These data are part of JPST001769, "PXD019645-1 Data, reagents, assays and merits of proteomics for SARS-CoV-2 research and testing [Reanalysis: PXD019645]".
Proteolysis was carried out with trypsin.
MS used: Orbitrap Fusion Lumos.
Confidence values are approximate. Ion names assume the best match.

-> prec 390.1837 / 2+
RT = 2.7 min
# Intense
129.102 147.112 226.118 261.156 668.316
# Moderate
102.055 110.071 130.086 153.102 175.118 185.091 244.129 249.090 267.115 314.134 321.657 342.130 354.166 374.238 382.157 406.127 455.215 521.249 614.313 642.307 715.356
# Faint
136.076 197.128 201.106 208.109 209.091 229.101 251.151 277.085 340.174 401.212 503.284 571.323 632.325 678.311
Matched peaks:
147.11,y1+
374.24,y4+
503.28,y5+
632.33,y6+
277.09,b2+
406.13,b3+
129.10,y1-H2O+
130.09,y1-NH3+
614.31,y6-H2O+
342.13,b3-CH4SO+
249.09,a2+
102.06,imm. E
Putative IDs:
- M(ox)EEAVGK (95%)
PTMs: oxidation on M1
Calculated monoisotopic mass: 778.3531 Da
Share of listed intensity explained: 39%
Bonds covered: 4 of 6
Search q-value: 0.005
Measured neutral mass: 778.353 Da
Residues whose order the peaks leave open: A4-G6